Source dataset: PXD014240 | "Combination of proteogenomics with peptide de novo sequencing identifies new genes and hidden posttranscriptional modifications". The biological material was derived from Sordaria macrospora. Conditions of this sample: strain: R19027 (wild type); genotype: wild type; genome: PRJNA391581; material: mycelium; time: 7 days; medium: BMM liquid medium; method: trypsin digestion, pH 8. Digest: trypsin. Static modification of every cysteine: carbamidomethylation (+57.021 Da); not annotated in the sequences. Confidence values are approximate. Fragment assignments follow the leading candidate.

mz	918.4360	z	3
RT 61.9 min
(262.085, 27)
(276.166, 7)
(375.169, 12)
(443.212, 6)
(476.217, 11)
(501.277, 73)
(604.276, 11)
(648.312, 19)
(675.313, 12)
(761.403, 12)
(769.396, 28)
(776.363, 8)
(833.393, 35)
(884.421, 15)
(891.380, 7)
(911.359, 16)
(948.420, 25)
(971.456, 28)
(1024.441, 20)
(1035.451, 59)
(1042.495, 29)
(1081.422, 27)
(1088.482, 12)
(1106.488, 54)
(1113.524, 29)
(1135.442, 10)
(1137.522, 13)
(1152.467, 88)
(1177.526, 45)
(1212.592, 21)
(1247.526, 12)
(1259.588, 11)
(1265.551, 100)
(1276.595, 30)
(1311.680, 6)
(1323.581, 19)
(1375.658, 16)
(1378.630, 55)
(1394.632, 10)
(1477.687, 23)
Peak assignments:
y2 +TR: 276.166
y4 +PQ: 501.277
y5 +M[+15.9949]: 648.312
y6 +Q: 776.363
y7 +G: 833.393
y8 +D: 948.420
y9 +S: 1035.451
y10 +A: 1106.488
y11 +A: 1177.526
y12 +V: 1276.595
y13 +V: 1375.658
b11: 1081.422
b12 +A: 1152.467
b13 +I: 1265.551
b14 +I: 1378.630
b15 +V: 1477.687
y7-CH4SO: 769.396
y8-CH4SO: 884.421
y9-CH4SO: 971.456
y10-CH4SO: 1042.495
y10-H2O: 1088.482
y11-CH4SO: 1113.524
y12-CH4SO: 1212.592
b12-NH3: 1135.442
b13-H2O: 1247.526
Candidate: NMITGAASM[+31.9898]DGAIIVVAASDGQM[+15.9949]PQTR
Conf.: about even
Not ruled out: NM[+31.9898]ITGAASMDGAIIVVAASDGQM[+15.9949]PQTR [about even]
Measured neutral mass: 2752.286 Da